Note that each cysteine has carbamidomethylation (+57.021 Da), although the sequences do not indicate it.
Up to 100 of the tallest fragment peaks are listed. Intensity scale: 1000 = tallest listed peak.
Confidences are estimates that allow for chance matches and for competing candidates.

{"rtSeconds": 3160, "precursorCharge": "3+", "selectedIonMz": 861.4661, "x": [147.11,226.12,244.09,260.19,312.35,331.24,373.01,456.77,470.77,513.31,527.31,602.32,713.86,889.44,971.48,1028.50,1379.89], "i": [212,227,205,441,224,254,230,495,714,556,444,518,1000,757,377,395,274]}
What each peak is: y1 +K = 147.11, y2 +L = 260.19, y3 +A = 331.24, b5 = 602.32, b8(2+) +PQL = 470.77, b9(2+) +L = 527.31, b12(2+) +EED = 713.86, b15(2+) +GFF = 889.44, internal PQ = 226.12
Sequence: SRTEKPQLLEEDGFFYLVVALK - probable
Elemental formula: C120H188N28O35
Theoretical neutral mass: 2581.3792 Da
Mass error: -1.1 ppm
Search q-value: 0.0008

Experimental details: organism=Arabidopsis thaliana. Digest: trypsin.